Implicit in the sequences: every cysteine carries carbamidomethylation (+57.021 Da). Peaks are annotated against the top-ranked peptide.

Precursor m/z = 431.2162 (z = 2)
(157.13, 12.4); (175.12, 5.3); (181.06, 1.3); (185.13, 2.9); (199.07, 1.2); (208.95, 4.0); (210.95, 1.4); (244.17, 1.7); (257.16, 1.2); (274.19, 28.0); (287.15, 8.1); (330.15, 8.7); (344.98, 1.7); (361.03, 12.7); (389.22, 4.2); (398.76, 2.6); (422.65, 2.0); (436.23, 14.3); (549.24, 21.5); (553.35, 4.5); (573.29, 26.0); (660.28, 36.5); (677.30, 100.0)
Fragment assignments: a2 (157.13), y1 (175.12), b2 (185.13), y2-NH3 (257.16), y2 (274.19), y5-H2O^2 (330.15), y3 (389.22), y4 (549.24), y5-NH3 (660.28), y5 (677.30)
Top hit: AIQCDVR
Match probability: 99%
Modified residues: only the fixed ones; Formula: C34H60N12O12S; Calculated mass: 860.4174 Da; Error: +0.5 ppm; From protein: 2,4-dienoyl-CoA reductase [(3E)-enoyl-CoA-producing], mitochondrial (DECR1, Q16698); Position in protein: 113-119

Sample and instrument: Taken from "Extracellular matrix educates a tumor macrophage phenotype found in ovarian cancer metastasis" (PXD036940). Organism(s): Homo sapiens. Digestion protease: trypsin. The spectra were recorded on Q Exactive.